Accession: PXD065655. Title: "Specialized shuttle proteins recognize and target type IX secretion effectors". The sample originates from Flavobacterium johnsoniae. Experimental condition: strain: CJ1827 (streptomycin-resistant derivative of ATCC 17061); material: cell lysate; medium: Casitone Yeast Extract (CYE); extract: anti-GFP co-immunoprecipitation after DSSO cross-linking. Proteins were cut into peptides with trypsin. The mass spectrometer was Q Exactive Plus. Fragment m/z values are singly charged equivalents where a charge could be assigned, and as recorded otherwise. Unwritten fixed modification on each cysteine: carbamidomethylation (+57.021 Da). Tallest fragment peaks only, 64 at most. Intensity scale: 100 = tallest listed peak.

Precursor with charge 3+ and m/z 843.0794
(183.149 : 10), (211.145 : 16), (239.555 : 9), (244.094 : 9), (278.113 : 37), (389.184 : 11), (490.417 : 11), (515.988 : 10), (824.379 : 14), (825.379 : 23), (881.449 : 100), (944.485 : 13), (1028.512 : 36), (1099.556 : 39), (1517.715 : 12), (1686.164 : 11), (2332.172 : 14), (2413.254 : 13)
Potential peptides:
* YNFTDGALKDFGVAFGSNFVTTR	low
Peak labels:
(183.149 : 10) n/a, (211.145 : 16) n/a, (239.555 : 9) n/a, (244.094 : 9) internal-DGA, (278.113 : 37) b2, (389.184 : 11) n/a, (490.417 : 11) n/a, (515.988 : 10) n/a, (824.379 : 14) n/a, (825.379 : 23) n/a, (881.449 : 100) y8, (944.485 : 13) n/a, (1028.512 : 36) y9, (1099.556 : 39) y10, (1517.715 : 12) y14, (1686.164 : 11) n/a, (2332.172 : 14) n/a, (2413.254 : 13) n/a